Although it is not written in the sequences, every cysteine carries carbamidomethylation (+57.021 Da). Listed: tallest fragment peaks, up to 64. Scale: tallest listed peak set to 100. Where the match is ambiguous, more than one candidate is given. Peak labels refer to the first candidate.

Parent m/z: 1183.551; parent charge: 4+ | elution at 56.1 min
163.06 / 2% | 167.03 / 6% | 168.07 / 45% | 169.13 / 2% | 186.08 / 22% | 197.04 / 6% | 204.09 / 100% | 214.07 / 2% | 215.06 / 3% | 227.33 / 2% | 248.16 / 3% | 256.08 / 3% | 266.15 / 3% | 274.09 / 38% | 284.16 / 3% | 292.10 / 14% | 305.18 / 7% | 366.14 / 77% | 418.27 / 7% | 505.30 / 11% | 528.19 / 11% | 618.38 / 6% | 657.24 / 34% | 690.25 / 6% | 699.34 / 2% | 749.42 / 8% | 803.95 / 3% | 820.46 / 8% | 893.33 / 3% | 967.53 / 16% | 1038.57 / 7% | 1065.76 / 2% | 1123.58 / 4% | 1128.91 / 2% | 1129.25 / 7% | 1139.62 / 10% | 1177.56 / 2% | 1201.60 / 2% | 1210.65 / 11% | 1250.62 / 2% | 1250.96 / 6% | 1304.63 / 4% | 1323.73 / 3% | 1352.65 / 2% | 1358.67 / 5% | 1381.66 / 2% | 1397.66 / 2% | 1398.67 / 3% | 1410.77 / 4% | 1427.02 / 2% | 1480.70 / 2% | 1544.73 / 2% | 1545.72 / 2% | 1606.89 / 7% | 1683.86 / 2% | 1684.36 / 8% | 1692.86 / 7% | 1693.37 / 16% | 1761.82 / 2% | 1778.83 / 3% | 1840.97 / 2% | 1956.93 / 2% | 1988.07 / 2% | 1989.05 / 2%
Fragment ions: 248.16: y2 +TK; 305.18: y3 +G; 418.27: y4 +L; 505.30: y5 +S; 618.38: y6 +L; 749.42: y7 +M; 820.46: y8 +A; 967.53: y9 +F; 1038.57: y10 +A; 1139.62: y11 +T; 1210.65: y12 +A; 1323.73: y13 +I; 1410.77: y14 +S; 1606.89: y16 +PV; 803.95: y16^2; 1840.97: y18 +FS; 1988.07: y19 +F; 1177.56: b11-NH3; 168.07: ox HexNAc-2H2O; 186.08: ox HexNAc-H2O; 204.09: ox HexNAc; 274.09: ox NeuAc-H2O; 292.10: ox NeuAc; 366.14: ox HexHexNAc; 528.19: ox Hex2HexNAc; 657.24: ox HexHexNAcNeuAc; 1128.91: Y1^3; 1304.63: Y4^3; 1692.86: Y1^2; 266.15: internal SPV-H2O; 284.16: internal SPV; 1129.25: Y1^3 M+1; 1693.37: Y1^2 M+1
Ranked matches: {"QLAHQSN[Glycan:HexNAc3Hex4NeuAc1]STNIFFSPVSIATAFAMLSLGTK as its M+1 isotope": 0.90}
Mods: an N-glycan of composition HexNAc3Hex4NeuAc1 on N7
Formula: C202H321N41O86S
Intensity explained: 84%
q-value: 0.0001
Neutral mass: 4730.175 Da (M+1 peak)

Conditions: Recorded for this sample: material: plasma. Digest: trypsin. Fragmentation technique: HCD.